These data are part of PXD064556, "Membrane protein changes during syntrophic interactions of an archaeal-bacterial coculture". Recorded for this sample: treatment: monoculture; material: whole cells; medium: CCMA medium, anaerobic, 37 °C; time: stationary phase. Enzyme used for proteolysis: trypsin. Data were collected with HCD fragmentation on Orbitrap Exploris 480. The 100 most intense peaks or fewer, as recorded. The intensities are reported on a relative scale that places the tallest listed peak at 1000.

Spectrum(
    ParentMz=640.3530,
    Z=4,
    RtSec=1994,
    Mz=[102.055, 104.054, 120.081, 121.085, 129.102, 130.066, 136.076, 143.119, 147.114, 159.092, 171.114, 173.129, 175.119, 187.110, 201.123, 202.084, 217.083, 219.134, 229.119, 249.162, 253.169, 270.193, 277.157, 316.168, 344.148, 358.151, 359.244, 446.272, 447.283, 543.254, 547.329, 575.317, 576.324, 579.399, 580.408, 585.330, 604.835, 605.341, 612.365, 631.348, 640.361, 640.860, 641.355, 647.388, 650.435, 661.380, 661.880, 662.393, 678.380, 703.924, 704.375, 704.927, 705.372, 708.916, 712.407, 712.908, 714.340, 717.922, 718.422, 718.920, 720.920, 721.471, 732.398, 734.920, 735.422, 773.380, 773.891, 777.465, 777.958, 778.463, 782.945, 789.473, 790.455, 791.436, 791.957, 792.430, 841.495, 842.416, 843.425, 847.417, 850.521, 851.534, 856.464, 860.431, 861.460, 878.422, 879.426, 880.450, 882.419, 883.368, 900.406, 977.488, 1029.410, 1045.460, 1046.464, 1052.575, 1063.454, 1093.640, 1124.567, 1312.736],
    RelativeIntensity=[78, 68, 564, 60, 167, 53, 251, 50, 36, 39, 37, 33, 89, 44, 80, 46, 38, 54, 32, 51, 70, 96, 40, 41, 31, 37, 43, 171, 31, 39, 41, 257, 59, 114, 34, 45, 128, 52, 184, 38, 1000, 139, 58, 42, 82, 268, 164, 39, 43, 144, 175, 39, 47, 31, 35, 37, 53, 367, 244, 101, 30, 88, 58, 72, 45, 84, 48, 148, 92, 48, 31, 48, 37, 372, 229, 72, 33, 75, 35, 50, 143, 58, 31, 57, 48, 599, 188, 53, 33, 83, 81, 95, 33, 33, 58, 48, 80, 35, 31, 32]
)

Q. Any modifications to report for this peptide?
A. The answer is no.

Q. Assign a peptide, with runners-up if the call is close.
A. LRPLVAAEKDDLLFVSSEESAIR (0.99)

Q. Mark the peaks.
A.
Imm-E	102.055
Imm-F	120.081
Imm-F isotope	121.085
internal-VA-CO	143.119
internal-VA	171.114
y1+	175.119
internal-VS	187.110
internal-DL-CO	201.123
internal-SE	217.083
internal-DL	229.119
b2-NH3+	253.169
b2+	270.193
internal-DDL	344.148
y3+	359.244
y4+	446.272
b10++	547.329
y5+	575.317
y5+ isotope	576.324
b5+	579.399
b5+ isotope	580.408
b11++	604.835
b11++ isotope	605.341
b6+	650.435
b12++	661.380
b12++ isotope	661.880
b13-H2O++	708.916
b13++	717.922
b13++ isotope	718.422
b13++ 2nd isotope	718.920
b7+	721.471
y7-H2O+	773.380
b14-NH3++	782.945
b8+	850.521
y8+	878.422
y8+ isotope	879.426
y9+	977.488
b10+	1093.640
y10+	1124.567